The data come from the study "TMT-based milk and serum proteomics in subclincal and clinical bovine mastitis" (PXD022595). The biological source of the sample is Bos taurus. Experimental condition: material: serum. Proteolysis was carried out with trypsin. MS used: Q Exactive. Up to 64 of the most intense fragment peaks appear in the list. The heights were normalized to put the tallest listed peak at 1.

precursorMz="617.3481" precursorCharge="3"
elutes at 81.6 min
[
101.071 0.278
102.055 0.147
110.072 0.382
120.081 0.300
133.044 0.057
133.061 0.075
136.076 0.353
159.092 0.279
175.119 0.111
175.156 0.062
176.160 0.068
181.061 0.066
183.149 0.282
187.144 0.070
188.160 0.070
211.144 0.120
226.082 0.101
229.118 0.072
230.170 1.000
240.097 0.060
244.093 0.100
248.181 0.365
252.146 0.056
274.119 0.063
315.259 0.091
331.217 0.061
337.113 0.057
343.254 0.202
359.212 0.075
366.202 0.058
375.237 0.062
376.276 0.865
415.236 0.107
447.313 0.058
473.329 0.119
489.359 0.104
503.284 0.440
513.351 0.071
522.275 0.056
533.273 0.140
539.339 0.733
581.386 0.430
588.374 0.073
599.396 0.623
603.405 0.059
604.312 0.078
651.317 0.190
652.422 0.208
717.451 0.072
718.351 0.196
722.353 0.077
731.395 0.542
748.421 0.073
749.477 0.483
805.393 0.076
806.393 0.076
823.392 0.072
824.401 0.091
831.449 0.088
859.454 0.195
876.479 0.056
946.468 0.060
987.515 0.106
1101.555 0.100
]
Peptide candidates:
* [TMT6plex]-IC[Carbamidomethyl]LDQQNPLYK[TMT6plex] (confidence 99%)
Modifications: a TMT 6/10/11-plex tag on the N-terminus, carbamidomethylation on C2 and a TMT 6/10/11-plex tag on K11
Elemental formula: C77[13C]8H138N18[15N]2O23S
Calculated mass: 1849.0174 Da
Share of listed intensity explained: 49%
Bonds covered: 9 of 10
Precursor neutral mass: 1849.022 Da
Assignments: imm(Q) 101.071; imm(C(cam)) 133.044; imm(Y) 136.076; tag ion 230.170; a1 315.259; b1 343.254; y4^2 375.237; y1 376.276; b2 503.284; y2 539.339; a3 588.374; y3 652.422; b4 731.395; y4 749.477; b5 859.454; b6 987.515; b7 1101.555